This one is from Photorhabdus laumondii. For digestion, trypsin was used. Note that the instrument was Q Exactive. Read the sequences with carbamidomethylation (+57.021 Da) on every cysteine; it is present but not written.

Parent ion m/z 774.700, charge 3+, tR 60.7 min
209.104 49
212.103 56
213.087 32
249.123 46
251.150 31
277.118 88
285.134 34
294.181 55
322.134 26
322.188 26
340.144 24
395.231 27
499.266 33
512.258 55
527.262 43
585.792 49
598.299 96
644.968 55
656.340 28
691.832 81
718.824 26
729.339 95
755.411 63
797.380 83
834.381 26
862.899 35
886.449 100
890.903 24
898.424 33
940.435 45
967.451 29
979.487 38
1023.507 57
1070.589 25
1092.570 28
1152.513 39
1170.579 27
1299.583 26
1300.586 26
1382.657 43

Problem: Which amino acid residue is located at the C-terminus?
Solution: Lysine, K.

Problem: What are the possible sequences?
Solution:
1. FEIHAMPNPDFHMVNFTFK (secure, 99%)

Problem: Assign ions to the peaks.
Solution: 886.45: y7, 598.30: b5, 729.34: b6, 277.12: b2, 797.38: y13²⁺, 691.83: y11²⁺, 755.41: y6, 1023.51: y8, 212.10: int(PN), 512.26: y8²⁺, 644.97: y16³⁺, 294.18: y2, 585.79: y9²⁺, 209.10: int(HA), 249.12: a2, 940.44: b8, 527.26: b4, 1382.66: y11, 1152.51: b10, 862.90: y14²⁺, 285.13: int(FH), 898.42: y15²⁺, 499.27: a4, 213.09: int(PD), 251.15: int(IH), 656.34: y5, 1170.58: y9, 395.23: y3, 1300.59: b11 iso1, 1299.58: b11, 718.82: b12²⁺, 322.19: int(IHA), 340.14: int(HAM), 890.90: b15²⁺